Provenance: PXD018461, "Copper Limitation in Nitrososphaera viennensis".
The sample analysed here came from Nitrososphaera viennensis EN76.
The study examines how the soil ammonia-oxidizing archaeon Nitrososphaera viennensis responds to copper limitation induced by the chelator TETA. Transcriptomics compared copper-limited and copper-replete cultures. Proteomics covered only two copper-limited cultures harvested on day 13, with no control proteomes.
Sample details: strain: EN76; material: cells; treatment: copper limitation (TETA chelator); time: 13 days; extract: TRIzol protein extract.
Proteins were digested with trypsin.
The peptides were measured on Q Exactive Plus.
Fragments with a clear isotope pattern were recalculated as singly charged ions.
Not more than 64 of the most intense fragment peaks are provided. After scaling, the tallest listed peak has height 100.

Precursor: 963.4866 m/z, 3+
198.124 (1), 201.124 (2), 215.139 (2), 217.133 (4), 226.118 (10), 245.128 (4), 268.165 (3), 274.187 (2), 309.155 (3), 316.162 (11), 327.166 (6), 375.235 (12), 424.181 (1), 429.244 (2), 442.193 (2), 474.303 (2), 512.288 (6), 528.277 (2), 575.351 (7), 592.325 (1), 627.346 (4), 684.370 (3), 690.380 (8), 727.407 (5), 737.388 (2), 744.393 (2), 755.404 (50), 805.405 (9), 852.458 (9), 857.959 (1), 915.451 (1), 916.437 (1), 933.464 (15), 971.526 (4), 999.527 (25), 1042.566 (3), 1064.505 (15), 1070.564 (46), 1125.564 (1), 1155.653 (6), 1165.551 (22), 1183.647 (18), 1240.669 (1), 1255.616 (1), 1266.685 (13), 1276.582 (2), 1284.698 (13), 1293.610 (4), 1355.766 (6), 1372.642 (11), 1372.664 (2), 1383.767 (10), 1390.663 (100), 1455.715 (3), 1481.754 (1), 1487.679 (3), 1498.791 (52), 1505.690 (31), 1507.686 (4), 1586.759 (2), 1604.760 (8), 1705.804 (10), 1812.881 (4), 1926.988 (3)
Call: RLEEVGAPFAITVDPQTMQDDTVTVR
Certainty: 0.99
Also possible: none close
Formula: C124H202N34O43S
Calculated mass: 2887.4386 Da
Error: -0.2 ppm
Bonds covered: 21 of 25
Source protein: glycine--tRNA ligase (glyS, A0A060HNI3)
Organism: Nitrososphaera viennensis
Precursor neutral mass: 2887.438 Da
What each peak is:
  198.124 int(PQ-CO)
  201.124 int(TV)
  215.139 int(IT)
  217.133 int(PF-CO)
  226.118 int(PQ)
  245.128 int(PF)
  274.187 y2
  309.155 int(PQT-H2O)
  327.166 int(PQT)
  375.235 y3
  442.193 int(DPQT)
  474.303 y4
  528.277 b4
  575.351 y5
  592.325 b11(2+)
  627.346 b5
  684.370 b6
  690.380 y6
  727.407 a7
  737.388 b7-H2O
  755.404 b7
  805.405 y7
  852.458 b8
  915.451 y8-H2O
  916.437 y8-NH3
  933.464 y8
  971.526 a9
  999.527 b9
  1042.566 a10
  1064.505 y9
  1070.564 b10
  1155.653 a11
  1165.551 y10
  1183.647 b11
  1266.685 b12-H2O
  1276.582 y11-NH3
  1284.698 b12
  1293.610 y11
  1355.766 a13
  1372.642 y12-H2O
  1383.767 b13
  1390.663 y12
  1481.754 b14-NH3
  1487.679 y13-H2O
  1498.791 b14
  1505.690 y13
  1586.759 y14-H2O
  1604.760 y14
  1705.804 y15